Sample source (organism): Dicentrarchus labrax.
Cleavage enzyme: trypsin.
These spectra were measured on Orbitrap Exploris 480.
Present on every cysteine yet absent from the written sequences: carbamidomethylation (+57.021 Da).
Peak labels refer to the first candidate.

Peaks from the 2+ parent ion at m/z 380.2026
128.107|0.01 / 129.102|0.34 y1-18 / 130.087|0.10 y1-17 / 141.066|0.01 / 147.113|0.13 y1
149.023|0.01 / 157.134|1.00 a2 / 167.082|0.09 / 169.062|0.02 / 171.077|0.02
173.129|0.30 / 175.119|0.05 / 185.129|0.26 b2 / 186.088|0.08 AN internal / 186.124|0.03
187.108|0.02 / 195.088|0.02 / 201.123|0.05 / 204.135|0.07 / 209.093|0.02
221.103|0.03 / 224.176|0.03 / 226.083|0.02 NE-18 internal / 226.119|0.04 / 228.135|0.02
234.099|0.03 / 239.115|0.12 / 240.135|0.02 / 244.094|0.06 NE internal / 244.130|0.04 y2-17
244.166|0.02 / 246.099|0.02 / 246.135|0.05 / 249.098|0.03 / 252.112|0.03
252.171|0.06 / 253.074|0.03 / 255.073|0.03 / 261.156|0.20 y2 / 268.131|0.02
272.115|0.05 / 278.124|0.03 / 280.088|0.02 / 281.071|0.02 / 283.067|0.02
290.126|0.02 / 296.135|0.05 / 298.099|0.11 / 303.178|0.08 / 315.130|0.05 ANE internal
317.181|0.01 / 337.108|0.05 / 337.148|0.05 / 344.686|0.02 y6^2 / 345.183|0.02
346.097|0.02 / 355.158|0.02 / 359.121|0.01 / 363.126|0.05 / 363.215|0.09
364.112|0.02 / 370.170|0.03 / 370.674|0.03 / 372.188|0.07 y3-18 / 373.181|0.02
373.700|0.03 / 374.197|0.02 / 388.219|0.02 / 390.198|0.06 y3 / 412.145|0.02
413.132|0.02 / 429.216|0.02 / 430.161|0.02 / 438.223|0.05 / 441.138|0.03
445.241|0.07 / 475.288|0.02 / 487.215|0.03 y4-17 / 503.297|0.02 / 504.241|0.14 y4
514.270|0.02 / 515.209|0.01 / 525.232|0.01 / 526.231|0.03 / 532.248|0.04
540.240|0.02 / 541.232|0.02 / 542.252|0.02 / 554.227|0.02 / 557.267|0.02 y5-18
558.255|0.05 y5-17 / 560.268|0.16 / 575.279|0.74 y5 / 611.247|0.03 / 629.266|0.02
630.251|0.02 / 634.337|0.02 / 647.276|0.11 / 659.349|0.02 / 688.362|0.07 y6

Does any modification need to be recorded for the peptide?
No, nothing to report.

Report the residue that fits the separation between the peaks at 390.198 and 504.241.
The gap amounts to 114.043; the matching residue is asparagine (N) at residue mass 114.043.

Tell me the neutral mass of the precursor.
With 1.00728 as the proton mass, (m/z − 1.00728) × 2 = 758.391 Da.

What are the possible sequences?
* ALANENK	99%

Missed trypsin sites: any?
None present.

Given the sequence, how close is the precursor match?
m/z calculated: 380.2034. Resulting error: -2.1 ppm.

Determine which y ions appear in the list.
y1, y2, y3, y4, y5 and y6.

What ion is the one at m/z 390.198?
The peak at m/z 390.198 comes from y3, that is, the last 3 residues (ENK), charge 1+.